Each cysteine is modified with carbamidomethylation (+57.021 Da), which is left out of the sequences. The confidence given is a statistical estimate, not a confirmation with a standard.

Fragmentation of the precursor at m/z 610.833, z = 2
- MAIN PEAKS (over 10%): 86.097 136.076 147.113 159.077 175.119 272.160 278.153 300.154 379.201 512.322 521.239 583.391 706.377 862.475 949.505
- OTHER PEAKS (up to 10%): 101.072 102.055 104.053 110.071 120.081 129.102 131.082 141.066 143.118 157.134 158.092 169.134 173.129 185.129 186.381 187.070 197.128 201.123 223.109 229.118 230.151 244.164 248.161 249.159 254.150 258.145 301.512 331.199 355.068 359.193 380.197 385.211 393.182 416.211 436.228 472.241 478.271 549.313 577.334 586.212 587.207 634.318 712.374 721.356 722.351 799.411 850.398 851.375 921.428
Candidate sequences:
1) TGLSGVEVVMTK | 99%
Modifications: none
Chemical formula: C52H93N13O18S
Monoisotopic mass: 1219.6482 Da
Explained intensity: 54%
Bond coverage: 10 of 11
Organism: Streptomyces peucetius
Neutral mass: 1219.651 Da
Residues the ladder does not order: T1-G2
Fragment assignments: 86.097 L/I immonium | 102.055 E immonium | 104.053 M immonium | 129.102 y1-18 | 131.082 a2 | 141.066 b2-18 | 147.113 y1 | 159.077 b2 | 173.129 int LS-28 | 201.123 int LS | 229.118 int VE | 230.151 y2-18 | 244.164 a3 | 248.161 y2 | 254.150 b3-18 | 258.145 int GLS | 272.160 b3 | 331.199 a4 | 359.193 b4 | 379.201 y3 | 385.211 int GVEV | 416.211 b5 | 478.271 y4 | 577.334 y5 | 706.377 y6 | 862.475 y8 | 949.505 y9
Looks chimeric with: ADLAESLGADMK, 2+, precursor 610.80. Ions: 187.070 b2 | 278.153 y2 | 300.154 b3 | 393.182 y3 | 521.239 y5 | 721.356 y7 | 850.398 y8

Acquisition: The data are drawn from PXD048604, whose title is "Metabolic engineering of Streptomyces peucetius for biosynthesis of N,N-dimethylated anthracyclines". Species of origin: Streptomyces peucetius subsp. caesius. Proteolysis was carried out with trypsin. These are HCD spectra acquired on Q Exactive HF.